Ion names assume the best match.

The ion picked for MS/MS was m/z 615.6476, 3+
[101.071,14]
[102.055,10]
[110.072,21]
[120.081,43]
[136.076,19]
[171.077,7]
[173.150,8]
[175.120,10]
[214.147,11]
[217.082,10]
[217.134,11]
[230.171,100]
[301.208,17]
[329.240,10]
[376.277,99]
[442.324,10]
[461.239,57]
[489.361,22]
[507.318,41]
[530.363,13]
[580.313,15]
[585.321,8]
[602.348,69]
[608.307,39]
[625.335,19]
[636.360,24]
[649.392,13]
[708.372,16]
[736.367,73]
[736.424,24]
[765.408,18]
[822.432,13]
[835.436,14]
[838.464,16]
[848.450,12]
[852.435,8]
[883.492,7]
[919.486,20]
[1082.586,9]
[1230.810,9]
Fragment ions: 376.277: y1 +K(tmt), 507.318: y2 +M, 636.360: y3 +E, 765.408: y4 +E, 852.435: y5 +S, 301.208: b1 +(tmt)-A, 461.239: b2 +C(cam), 608.307: b3 +F, 736.367: b4 +Q, 835.436: b5 +V, 580.313: a3, 708.372: a4, 217.082: int. SE, 101.071: imm(Q), 102.055: imm(E), 120.081: imm(F), 230.171: whole tag
Top hit: (tmt)-AC(cam)FQVGTSEEMK(tmt)
ID confidence: almost certain, 99%
PTMs: a TMT 6/10/11-plex tag on the N-terminus, carbamidomethylation on C2 and a TMT 6/10/11-plex tag on K12
Chemical formula: C73[13C]8H131N17[15N]2O25S2
Intensity explained: 62%
Bonds covered: 10 of 11
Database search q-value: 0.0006
Source protein: Nuclear pore complex protein Nup214 (NUP214, P35658)
Protein positions: 727-738
Taxon: Homo sapiens

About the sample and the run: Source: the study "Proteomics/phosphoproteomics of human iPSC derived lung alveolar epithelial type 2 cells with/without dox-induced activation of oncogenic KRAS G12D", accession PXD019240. Sample: Homo sapiens. Sample details: strain: iPSC line with NKX2-1 GFP and SFTPC tdTomato reporters; material: iPSC-derived alveolar epithelial type 2 cells; genotype: doxycycline-inducible KRAS G12D in AAVS1; extract: whole proteome; tmt mix: doxycycline vs vehicle. The proteins had been digested by trypsin. Run on Q Exactive HF-X. These are deconvoluted peaks, so an ion of higher charge, the precursor included, can appear at its 1+ m/z.